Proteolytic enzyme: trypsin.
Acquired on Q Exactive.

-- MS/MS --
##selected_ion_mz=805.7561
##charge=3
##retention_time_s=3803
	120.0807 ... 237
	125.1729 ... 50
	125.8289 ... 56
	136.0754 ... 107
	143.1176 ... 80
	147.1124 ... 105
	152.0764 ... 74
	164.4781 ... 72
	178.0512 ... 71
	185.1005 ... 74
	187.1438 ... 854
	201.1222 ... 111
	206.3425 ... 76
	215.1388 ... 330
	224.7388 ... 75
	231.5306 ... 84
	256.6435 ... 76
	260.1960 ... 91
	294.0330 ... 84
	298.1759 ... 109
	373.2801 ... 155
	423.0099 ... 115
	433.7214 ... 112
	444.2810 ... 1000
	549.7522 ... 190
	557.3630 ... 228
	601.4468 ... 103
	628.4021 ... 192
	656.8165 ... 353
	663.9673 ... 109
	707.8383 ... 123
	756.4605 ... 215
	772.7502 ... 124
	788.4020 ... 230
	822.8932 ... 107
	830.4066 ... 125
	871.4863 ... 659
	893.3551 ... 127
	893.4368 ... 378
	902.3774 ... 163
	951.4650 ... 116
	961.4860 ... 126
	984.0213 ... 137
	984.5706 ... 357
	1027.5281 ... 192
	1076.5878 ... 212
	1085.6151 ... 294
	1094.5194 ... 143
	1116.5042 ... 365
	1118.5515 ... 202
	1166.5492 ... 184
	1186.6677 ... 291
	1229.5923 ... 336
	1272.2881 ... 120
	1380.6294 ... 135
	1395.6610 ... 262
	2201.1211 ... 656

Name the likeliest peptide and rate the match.
- TLFSTHYHELTTLDQALPSLK, probability 99%

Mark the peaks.
120.0807 -> imm(F), 136.0754 -> imm(Y), 147.1124 -> y1, 187.1438 -> a2, 201.1222 -> int. SL, 215.1388 -> b2, 260.1960 -> y2, 298.1759 -> int. LPS, 444.2810 -> y4, 549.7522 -> b9-18(2+), 557.3630 -> y5, 628.4021 -> y6, 656.8165 -> b11-18(2+), 756.4605 -> y7, 830.4066 -> b14(2+), 871.4863 -> y8, 984.0213 -> y17(2+), 984.5706 -> y9, 1027.5281 -> y18(2+), 1085.6151 -> y10, 1116.5042 -> b9, 1186.6677 -> y11, 1229.5923 -> b10, 2201.1211 -> y19

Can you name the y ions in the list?
y1, y2, y4, y5, y6, y7, y8, y9, y10, y11, y17, y18 and y19.

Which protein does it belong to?
DNA mismatch repair protein MutS (mutS, P0C1S1), residues 711 to 731; the same sequence is also encoded elsewhere (other genes: 3).

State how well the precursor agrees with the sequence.
Expected m/z 805.7567; deviation -0.7 ppm.